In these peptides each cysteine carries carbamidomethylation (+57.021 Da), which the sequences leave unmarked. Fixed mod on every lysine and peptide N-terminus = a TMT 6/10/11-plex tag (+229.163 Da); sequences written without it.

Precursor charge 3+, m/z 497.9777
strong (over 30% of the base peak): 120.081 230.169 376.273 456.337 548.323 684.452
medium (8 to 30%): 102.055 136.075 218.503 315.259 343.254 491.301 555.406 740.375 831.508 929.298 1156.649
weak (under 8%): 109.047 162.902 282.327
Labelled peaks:
- immonium E, 102.055
- immonium F, 120.081
- whole tag, 230.169
- a1, 315.259
- b1, 343.254
- y1, 376.273
- b2, 456.337
- y2, 491.301
- y3, 548.323
- b3, 555.406
- b4, 684.452
- b5, 831.508
Top hit: IIVEFLGDK
Certainty: confident
Explained intensity: 88%
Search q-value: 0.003
From protein: Galectin (LGALS2, A0A8V0YUQ3)
Protein positions: 148-156
Observed mass: 1490.911 Da
Order not fixed by the main ion series: none

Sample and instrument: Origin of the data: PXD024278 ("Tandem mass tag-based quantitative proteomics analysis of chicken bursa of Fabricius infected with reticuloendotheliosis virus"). Derived from Gallus gallus. Sample details: strain: specific-pathogen-free chicken; material: bursa of Fabricius; fraction: 8. Protease for the digest: trypsin. Note that the data were acquired on Q Exactive Plus with HCD fragmentation.